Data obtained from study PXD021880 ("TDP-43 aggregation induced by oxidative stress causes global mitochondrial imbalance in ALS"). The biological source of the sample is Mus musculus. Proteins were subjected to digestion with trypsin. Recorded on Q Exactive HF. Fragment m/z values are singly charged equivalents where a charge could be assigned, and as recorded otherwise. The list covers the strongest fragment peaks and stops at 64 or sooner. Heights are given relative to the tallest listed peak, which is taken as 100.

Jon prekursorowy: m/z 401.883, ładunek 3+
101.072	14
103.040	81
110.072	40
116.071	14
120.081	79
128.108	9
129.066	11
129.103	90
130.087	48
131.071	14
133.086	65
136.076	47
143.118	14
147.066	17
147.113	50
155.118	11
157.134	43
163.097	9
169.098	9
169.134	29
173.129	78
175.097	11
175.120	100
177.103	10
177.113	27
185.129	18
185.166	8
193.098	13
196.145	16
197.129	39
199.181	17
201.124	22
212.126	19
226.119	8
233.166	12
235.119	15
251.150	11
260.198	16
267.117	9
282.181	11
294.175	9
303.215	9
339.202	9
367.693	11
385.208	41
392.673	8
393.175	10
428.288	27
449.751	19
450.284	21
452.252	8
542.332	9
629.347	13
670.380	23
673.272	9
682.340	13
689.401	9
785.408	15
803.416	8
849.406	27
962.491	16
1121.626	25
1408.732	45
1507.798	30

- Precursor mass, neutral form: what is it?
  It is 1202.627 Da, since (m/z − 1.00728) × 3 gives that value.

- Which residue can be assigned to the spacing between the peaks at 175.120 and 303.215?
  A difference of 128.095 is observed; it matches lysine (K), residue mass 128.095.

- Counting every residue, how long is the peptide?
  It contains 9 residues.

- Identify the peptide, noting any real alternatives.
    QLLDM[Oxidation]HFKR (prob. 99%)

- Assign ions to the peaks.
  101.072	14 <a1>
103.040	81 <none>
110.072	40 <immonium H>
116.071	14 <none>
120.081	79 <immonium F>
128.108	9 <none>
129.066	11 <none>
129.103	90 <none>
130.087	48 <none>
131.071	14 <none>
133.086	65 <none>
136.076	47 <none>
143.118	14 <none>
147.066	17 <none>
147.113	50 <none>
155.118	11 <none>
157.134	43 <none>
163.097	9 <none>
169.098	9 <none>
169.134	29 <none>
173.129	78 <none>
175.097	11 <none>
175.120	100 <y1>
177.103	10 <none>
177.113	27 <none>
185.129	18 <none>
185.166	8 <none>
193.098	13 <none>
196.145	16 <none>
197.129	39 <none>
199.181	17 <none>
201.124	22 <none>
212.126	19 <none>
226.119	8 <none>
233.166	12 <none>
235.119	15 <none>
251.150	11 <none>
260.198	16 <none>
267.117	9 <none>
282.181	11 <none>
294.175	9 <y4²⁺>
303.215	9 <y2>
339.202	9 <none>
367.693	11 <y5²⁺>
385.208	41 <none>
392.673	8 <none>
393.175	10 <none>
428.288	27 <none>
449.751	19 <none>
450.284	21 <y3>
452.252	8 <b4-H2O>
542.332	9 <none>
629.347	13 <none>
670.380	23 <y5-CH4SO>
673.272	9 <none>
682.340	13 <none>
689.401	9 <none>
785.408	15 <y6-CH4SO>
803.416	8 <none>
849.406	27 <y6>
962.491	16 <y7>
1121.626	25 <none>
1408.732	45 <none>
1507.798	30 <none>

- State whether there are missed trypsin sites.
  Number missed: 1, directly after K8.

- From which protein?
  Transcriptional repressor CTCF (Ctcf, Q61164), residues 536 to 544.